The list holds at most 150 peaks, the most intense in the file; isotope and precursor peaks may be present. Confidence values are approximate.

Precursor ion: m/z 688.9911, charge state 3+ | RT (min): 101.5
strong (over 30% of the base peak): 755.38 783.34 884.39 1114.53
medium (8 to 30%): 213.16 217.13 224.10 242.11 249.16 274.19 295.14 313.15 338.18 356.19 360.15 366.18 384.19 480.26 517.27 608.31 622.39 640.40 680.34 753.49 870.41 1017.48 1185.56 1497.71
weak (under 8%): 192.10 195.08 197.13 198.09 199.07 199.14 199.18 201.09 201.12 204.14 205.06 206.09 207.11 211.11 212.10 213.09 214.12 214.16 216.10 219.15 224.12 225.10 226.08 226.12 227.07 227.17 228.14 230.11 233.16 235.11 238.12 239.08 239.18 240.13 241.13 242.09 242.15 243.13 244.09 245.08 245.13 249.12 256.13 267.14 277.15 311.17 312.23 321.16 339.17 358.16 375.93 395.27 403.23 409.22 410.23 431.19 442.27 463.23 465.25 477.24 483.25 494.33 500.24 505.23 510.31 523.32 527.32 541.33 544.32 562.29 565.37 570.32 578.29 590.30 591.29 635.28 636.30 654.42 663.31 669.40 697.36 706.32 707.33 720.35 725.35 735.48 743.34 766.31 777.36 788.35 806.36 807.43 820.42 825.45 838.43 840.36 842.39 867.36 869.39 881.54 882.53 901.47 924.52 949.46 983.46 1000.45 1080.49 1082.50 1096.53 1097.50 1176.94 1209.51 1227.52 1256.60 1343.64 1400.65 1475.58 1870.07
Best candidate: YIAETFLEDVTCYNEVR
Confidence: very strong
Molecular formula: C92H137N21O31S | Precursor error: +0.2 ppm | Matched intensity: 22% | Cleavages seen: 11 of 16 | Protein: Purine nucleoside phosphorylase DeoD-type (deoD, A0A0B6AX33) | Precursor neutral mass: 2063.951 Da | Order taken from the database: Y1-I2, A3-E4, T5-F6, E8-D9, V16-R17
Peak identities:
y2 274.19
y3 403.23
y4 517.27
y5 680.34
y6 783.34
y7 884.39
y8 983.46
y10 1227.52
b2 277.15
b4 477.24
b6 725.35
b7 838.43
b9 1082.50
y4-NH3 500.24
y5-NH3 663.31
y6-NH3 766.31
y7-NH3 867.36
y10-H2O 1209.51
b6-H2O 707.33
b7-H2O 820.42
b8-H2O 949.46
a2 249.16
int. LED 358.16
Likely also present: EVFEATEDQIDEIAANLR, 3+, precursor 688.34. Ions: b4 505.23, y5 544.32, b7 806.36, y8 901.47

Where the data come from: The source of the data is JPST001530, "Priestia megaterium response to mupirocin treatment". The sample was prepared from Priestia megaterium NBRC 15308 = ATCC 14581. Conditions of this sample: strain: NBRC 15308 (ATCC 14581). Digestion: trypsin. Instrument | Q Exactive.